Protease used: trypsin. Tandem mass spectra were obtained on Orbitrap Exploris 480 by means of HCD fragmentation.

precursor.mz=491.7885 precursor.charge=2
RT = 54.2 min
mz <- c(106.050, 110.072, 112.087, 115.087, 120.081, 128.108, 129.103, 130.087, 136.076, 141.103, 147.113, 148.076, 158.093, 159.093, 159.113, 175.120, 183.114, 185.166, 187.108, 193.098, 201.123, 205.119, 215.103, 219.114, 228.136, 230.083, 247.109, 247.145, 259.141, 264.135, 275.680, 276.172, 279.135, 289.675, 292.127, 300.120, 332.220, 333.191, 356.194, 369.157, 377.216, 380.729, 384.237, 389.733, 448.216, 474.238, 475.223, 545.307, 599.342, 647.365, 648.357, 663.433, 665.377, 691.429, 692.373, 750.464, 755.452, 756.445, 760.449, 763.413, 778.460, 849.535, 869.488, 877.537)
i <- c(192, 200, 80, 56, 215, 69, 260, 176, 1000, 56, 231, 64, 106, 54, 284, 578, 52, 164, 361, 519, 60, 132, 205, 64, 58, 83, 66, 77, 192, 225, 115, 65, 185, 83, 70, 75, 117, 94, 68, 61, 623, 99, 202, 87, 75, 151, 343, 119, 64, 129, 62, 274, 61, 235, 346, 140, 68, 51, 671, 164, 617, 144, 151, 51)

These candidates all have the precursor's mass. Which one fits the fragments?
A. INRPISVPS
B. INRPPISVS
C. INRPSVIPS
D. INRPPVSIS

Candidate B, INRPPISVS.

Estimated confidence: near certain
What each peak is: 106.05: y1+ | 205.12: y2+ | 599.34: y6+ | 869.49: y8+ | 228.14: b2+ | 384.24: b3+ | 289.68: b5++ | 691.43: b6+ | 778.46: b7+ | 389.73: b7++ | 877.54: b8+ | 187.11: y2-H2O+ | 760.45: b7-H2O+ | 380.73: b7-H2O++ | 663.43: a6+ | 750.46: a7+ | 849.54: a8+ | 112.09: imm(R-NH3)